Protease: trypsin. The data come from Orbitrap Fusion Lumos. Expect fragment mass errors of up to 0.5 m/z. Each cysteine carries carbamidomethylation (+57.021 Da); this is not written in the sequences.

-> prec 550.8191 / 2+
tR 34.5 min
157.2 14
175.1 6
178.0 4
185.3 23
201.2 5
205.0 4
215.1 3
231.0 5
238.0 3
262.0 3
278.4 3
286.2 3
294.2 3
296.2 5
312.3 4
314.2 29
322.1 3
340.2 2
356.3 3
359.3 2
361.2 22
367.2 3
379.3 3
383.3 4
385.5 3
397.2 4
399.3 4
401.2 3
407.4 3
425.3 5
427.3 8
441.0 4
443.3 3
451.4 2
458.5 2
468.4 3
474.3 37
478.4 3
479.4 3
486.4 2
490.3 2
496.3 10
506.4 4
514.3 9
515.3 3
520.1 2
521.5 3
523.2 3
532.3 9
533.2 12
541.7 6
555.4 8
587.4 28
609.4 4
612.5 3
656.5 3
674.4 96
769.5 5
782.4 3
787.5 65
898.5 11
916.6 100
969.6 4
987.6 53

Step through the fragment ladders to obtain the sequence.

The neutral mass is 1099.624 Da for the 2+ precursor at m/z 550.8191.

y series, C-terminal residue first, counted from water plus a proton (19.018):
y1 175.1: +156.1 = R
y 361.2: +186.1 = a gap consistent with W, or A + D, or E + G, or S + V
y 474.3: +113.1 = L/I
y 587.4: +113.1 = L/I
y 674.4: +87.0 = S
y 787.5: +113.1 = L/I
y 916.6: +129.1 = E
y 987.6: +71.0 = A
Interval from the last y ion to the full peptide (MH+): 113.0 = L/I

b series read N-terminus first; origin at a proton (1.007):
b2 185.3: +184.3 = a gap consistent with A + L/I, or P + S
b3 314.2: +128.9 = E
b4 427.3: +113.1 = L/I
b5 514.3: +87.0 = S

Result: LAELSLL{186.1}R, incomplete where a mass is shown. Any L could be I.

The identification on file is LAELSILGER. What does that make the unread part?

Gap 186.1 -> GE (186.064)
The whole peptide comes to 1099.624 Da, against 1099.624 measured.

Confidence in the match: very high
Peak assignments:
157.2  a(2) or y(1)-H2O
175.1  y(1)
185.3  b(2)
296.2  b(3)-H2O
314.2  b(3)
361.2  y(3)
399.3  a(4)
427.3  b(4)
474.3  y(4)
496.3  b(5)-H2O
514.3  b(5)
515.3  b(5) 13C
587.4  y(5)
609.4  b(6)-H2O
656.5  y(6)-H2O
674.4  y(6)
787.5  y(7)
898.5  y(8)-H2O or a(9)
916.6  y(8)
969.6  y(9)-H2O
987.6  y(9)